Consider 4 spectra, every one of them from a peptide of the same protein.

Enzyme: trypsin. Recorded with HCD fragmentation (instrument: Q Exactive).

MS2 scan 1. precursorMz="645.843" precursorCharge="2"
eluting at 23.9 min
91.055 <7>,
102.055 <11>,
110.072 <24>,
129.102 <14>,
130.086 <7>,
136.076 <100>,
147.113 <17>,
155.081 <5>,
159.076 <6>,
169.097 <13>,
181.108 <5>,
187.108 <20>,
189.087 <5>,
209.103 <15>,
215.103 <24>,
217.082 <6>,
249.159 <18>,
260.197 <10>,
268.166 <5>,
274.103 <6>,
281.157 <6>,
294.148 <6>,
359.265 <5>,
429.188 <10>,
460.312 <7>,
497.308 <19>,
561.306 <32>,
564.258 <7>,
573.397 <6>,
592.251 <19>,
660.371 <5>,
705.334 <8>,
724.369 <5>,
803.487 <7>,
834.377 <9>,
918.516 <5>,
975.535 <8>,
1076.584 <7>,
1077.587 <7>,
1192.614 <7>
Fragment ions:
m/z 102.055: Imm-E
m/z 129.102: y1-18
m/z 130.086: y1-17
m/z 147.113: y1
m/z 187.108: a2
m/z 215.103: b2
m/z 260.197: y2
m/z 274.103: internal DTG
m/z 359.265: y3
m/z 460.312: y4
m/z 573.397: y5
m/z 803.487: y7
m/z 918.516: y8
m/z 975.535: y9
m/z 1076.584: y10
m/z 1077.587: y10 M+1
Candidate: VDTGDTELTVLK (almost certain)

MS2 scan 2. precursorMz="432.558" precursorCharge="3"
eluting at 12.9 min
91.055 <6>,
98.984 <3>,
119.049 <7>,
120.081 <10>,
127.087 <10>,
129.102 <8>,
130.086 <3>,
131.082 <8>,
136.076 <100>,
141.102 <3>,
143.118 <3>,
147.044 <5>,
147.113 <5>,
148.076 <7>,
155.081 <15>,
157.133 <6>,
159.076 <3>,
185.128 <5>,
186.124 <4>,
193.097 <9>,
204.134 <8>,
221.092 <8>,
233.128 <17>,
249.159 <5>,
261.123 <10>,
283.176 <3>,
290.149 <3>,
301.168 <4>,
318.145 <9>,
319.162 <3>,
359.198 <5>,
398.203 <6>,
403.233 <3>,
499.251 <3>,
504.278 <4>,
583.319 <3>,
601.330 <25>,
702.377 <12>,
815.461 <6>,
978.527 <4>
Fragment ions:
m/z 127.087: internal GP-28
m/z 129.102: y1-18
m/z 130.086: y1-17
m/z 136.076: Imm-Y
m/z 147.113: y1
m/z 155.081: internal GP
m/z 186.124: y2-18
m/z 193.097: a2
m/z 204.134: y2
m/z 221.092: b2
m/z 233.128: internal PY-28
m/z 261.123: internal PY
m/z 283.176: internal PK[Carbamidomethyl]
m/z 290.149: a3
m/z 301.168: y5^2
m/z 318.145: b3
m/z 319.162: y3
m/z 359.198: y9^3
m/z 398.203: internal PK[Carbamidomethyl]D
m/z 499.251: internal TPK[Carbamidomethyl]D
m/z 504.278: y4
m/z 583.319: y5-18
m/z 601.330: y5
m/z 702.377: y6
m/z 815.461: y7
m/z 978.527: y8
Candidate: YGPYLTPK[Carbamidomethyl]DGK (highly likely)

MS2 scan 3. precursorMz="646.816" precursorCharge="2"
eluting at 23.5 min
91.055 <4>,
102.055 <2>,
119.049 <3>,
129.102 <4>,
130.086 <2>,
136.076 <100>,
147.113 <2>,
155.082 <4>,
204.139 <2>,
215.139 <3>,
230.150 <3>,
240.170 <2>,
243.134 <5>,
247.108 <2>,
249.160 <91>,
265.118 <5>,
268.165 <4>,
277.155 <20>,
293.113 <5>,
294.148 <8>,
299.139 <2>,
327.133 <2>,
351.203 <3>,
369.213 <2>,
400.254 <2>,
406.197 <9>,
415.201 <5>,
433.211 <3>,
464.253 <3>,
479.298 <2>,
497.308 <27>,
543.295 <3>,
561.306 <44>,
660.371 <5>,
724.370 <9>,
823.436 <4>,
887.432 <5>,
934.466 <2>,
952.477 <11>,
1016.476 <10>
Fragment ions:
m/z 102.055: Imm-E
m/z 129.102: y1-18
m/z 130.086: y1-17
m/z 136.076: Imm-Y
m/z 147.113: y1
m/z 155.082: internal PG
m/z 215.139: internal IE-28
m/z 230.150: y2-64
m/z 243.134: internal IE
m/z 249.160: a2
m/z 265.118: internal EY-28
m/z 268.165: internal PGL
m/z 277.155: b2
m/z 293.113: internal EY
m/z 294.148: y2
m/z 299.139: internal YY-28
m/z 327.133: internal YY
m/z 400.254: y4-64
m/z 406.197: b3
m/z 415.201: internal PGLM[Oxidation]
m/z 464.253: y4
m/z 497.308: y5-64
m/z 561.306: y5
m/z 660.371: y6-64
m/z 724.370: y6
m/z 823.436: y7-64
m/z 887.432: y7
m/z 952.477: y8-64
m/z 1016.476: y8
Candidate: YIEYYPGLM[Oxidation]K (almost certain)

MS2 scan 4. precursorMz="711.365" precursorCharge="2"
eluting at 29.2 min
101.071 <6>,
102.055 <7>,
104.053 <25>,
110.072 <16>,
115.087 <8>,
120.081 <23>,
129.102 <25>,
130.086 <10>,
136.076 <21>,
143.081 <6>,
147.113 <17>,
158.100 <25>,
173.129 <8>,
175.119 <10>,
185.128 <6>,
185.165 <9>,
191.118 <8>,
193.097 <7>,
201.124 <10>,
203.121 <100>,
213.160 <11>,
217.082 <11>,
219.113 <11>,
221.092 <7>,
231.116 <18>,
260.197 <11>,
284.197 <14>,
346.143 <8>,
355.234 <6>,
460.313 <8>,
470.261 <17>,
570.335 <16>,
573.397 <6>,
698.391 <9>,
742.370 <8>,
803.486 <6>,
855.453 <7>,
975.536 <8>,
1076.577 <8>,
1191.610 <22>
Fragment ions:
m/z 102.055: Imm-E
m/z 104.053: Imm-M
m/z 129.102: y1-18
m/z 130.086: y1-17
m/z 147.113: y1
m/z 173.129: internal TV-28
m/z 185.165: internal VL-28
m/z 201.124: internal TV
m/z 203.121: a2
m/z 213.160: internal VL
m/z 217.082: internal DT
m/z 231.116: b2
m/z 260.197: y2
m/z 346.143: b3
m/z 460.313: y4
m/z 573.397: y5
m/z 803.486: y7
m/z 975.536: y9
m/z 1076.577: y10
m/z 1191.610: y11
Candidate: MVDTGDTELTVLK (almost certain)

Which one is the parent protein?
Prepilin-type N-terminal cleavage/methylation domain-containing protein (Cthe_1104, A3DEF7, Acetivibrio thermocellus).

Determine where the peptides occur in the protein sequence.
MVDTGDTELTVLK (61-73), VDTGDTELTVLK (62-73), YGPYLTPKDGK (119-129), YIEYYPGLMK (147-156).

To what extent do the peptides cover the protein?
Of the 176 residues in the protein, the peptides cover 34, or 19%.